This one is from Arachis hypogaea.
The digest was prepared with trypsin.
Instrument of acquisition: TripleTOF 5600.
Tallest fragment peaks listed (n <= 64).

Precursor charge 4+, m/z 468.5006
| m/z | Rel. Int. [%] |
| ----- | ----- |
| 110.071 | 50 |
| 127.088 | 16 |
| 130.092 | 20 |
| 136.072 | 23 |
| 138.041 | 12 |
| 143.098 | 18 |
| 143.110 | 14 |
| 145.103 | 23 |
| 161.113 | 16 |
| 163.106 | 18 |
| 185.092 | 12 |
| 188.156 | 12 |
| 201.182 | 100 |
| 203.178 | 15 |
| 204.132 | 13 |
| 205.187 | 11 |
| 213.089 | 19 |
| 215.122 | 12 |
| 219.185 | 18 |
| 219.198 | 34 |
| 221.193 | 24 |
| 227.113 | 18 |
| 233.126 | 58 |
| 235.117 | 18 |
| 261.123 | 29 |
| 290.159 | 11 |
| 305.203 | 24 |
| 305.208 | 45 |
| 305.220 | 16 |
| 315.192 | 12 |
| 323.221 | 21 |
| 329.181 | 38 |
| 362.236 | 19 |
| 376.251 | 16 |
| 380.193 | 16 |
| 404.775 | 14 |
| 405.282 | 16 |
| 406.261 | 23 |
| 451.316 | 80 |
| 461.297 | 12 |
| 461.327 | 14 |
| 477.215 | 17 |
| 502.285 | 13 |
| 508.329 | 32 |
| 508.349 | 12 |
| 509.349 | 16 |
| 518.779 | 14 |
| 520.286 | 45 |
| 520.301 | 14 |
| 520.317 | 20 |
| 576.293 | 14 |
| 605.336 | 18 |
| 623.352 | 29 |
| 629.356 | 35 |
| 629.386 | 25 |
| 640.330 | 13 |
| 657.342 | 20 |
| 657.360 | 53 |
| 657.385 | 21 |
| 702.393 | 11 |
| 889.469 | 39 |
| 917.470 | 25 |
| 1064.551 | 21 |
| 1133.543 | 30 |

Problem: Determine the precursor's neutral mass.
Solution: Applying (m/z − 1.00728) × 4 yields 1869.973 Da.

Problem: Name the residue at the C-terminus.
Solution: Lysine, i.e. K.

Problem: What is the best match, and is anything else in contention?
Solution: [+304.2054]-TNHPYFSPDGK[+304.2054]
Conf.: 0.99

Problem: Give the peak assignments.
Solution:
| m/z | ion |
|---|---|
| 110.07 | imm. H |
| 305.21 | intact tag |
| 329.18 | b3²⁺ |
| 406.26 | b1 |
| 451.32 | y1 |
| 502.29 | b2-H2O |
| 508.35 | y2 |
| 520.30 | b2 |
| 576.29 | b7²⁺ |
| 605.34 | y3-H2O |
| 623.35 | y3 |
| 629.36 | a3 |
| 640.33 | b3-NH3 |
| 657.36 | b3 |
| 702.39 | y4-H2O |
| 889.47 | a5 |
| 917.47 | b5 |
| 1064.55 | b6 |
| 1133.54 | b7-H2O |

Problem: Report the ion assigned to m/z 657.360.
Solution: The ion at m/z 657.360 is b3, corresponding to the first 3 residues (TNH), charge 1+.